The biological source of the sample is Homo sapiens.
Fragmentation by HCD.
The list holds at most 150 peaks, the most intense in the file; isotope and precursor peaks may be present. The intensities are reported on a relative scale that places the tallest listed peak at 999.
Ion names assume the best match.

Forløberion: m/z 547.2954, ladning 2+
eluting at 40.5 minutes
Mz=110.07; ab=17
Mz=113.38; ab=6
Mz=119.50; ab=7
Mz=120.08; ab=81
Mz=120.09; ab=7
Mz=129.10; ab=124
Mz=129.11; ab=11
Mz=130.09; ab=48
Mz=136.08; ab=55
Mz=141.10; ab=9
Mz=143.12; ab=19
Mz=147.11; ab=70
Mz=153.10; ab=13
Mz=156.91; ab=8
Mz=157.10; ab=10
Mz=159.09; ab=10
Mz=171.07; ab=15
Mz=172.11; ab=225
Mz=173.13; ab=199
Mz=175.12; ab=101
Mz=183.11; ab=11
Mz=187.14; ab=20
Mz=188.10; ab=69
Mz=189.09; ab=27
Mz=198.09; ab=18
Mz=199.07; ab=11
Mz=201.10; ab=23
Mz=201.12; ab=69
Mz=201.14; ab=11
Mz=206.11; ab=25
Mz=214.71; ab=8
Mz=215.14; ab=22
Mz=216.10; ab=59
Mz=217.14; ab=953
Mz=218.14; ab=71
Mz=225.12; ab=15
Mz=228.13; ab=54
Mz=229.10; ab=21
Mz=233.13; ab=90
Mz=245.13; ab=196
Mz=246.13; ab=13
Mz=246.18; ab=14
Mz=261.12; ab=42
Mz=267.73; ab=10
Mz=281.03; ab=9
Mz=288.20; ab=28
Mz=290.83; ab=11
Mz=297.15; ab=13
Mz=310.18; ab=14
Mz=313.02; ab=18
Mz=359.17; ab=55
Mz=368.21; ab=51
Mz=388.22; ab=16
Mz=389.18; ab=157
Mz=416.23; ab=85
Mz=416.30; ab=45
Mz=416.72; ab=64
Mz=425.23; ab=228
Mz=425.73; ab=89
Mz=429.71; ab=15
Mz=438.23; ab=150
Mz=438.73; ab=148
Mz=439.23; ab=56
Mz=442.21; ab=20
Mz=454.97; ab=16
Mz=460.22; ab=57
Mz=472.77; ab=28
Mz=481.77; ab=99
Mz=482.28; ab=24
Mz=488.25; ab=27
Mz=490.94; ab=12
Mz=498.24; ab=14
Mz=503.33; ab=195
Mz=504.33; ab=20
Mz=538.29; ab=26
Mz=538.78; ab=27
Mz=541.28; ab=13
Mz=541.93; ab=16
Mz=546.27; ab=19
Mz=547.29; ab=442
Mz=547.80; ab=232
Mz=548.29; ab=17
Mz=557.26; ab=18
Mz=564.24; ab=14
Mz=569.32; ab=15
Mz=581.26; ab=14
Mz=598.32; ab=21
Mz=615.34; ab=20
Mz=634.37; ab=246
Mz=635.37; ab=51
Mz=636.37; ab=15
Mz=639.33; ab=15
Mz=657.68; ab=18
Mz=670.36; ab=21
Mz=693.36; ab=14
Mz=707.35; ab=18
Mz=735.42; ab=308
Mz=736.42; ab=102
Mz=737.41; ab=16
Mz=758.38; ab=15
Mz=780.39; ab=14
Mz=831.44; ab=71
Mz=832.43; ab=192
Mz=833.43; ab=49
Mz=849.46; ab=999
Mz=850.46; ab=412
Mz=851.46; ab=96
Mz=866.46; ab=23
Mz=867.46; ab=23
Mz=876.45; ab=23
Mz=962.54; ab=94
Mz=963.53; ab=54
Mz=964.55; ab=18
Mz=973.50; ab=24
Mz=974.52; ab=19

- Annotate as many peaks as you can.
  y1 175.12 | y2 288.20 | y3 416.30 | y4 503.33 | y5 634.37 | y6 735.42 | y6++ 368.21 | y7 849.46 | y7++ 425.23 | y8 962.54 | y8++ 481.77 | b2 245.13 | b3 359.17 | b4 460.22 | y7-H2O 831.44 | y7-NH3 832.43 | y7-H2O++ 416.23 | y7-NH3++ 416.72 | y8-H2O++ 472.77 | b4-H2O 442.21 | a2 217.14 | precursor-H2O++ 538.29 | precursor-NH3++ 538.78 | precursor++ 547.29 | int NT-CO 188.10 | int NT-H2O 198.09 | int NT 216.10 | int IN 228.13 | a2 M+1 218.14 | b2 M+1 246.13 | y7++ M+1 425.73 | y8++ M+1 482.28 | y4 M+1 504.33 | precursor++ M+1 547.80 | y5 M+1 635.37 | y5 M+2 636.37 | y6 M+1 736.42 | y7-NH3 M+1 833.43 | y7 M+1 850.46 | y7 M+2 851.46

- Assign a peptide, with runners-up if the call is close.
  1) MINTMSKIR	99%

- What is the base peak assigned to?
  Assignment for m/z 849.46: y7, i.e. the last 7 residues (NTMSKIR), charge 1+.

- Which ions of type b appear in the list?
  b2, b3 and b4.